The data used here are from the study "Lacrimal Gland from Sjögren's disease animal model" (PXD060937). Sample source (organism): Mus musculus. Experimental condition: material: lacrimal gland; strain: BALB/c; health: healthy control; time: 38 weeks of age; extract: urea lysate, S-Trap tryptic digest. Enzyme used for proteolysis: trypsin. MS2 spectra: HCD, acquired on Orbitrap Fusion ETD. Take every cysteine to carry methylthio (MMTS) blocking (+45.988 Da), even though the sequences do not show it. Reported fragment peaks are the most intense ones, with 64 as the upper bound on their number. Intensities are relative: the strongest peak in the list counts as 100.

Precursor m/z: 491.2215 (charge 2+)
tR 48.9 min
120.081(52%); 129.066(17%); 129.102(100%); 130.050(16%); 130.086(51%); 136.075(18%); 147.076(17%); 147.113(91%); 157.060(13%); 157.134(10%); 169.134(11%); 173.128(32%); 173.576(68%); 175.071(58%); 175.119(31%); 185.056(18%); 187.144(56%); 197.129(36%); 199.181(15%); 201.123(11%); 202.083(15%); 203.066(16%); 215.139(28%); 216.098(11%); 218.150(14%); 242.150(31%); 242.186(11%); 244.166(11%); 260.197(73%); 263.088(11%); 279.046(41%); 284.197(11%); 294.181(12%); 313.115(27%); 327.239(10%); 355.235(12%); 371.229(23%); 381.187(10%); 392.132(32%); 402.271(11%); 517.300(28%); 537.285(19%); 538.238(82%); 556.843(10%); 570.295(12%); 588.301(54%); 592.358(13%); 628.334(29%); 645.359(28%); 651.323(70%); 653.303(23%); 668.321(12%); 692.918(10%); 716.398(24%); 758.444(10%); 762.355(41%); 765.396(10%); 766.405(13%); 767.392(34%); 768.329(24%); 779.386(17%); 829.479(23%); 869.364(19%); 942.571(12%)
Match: DSQICELK
Confidence: near certain, 99%
Mods: only the fixed ones; Theoretical neutral mass: 980.4307 Da; Bonds covered: 5 of 7; Residues whose order the peaks leave open: D1-S2, C5-E6
Annotated peaks: 129.102 = y1-H2O, 130.086 = y1-NH3, 147.113 = y1, 175.071 = a2, 185.056 = b2-H2O, 203.066 = b2, 242.186 = y2-H2O, 260.197 = y2, 313.115 = b3-H2O, 371.229 = y3-H2O, 381.187 = y6-H2O^2+, 392.132 = internal-ICE, 538.238 = y4, 651.323 = y5, 762.355 = y6-NH3, 779.386 = y6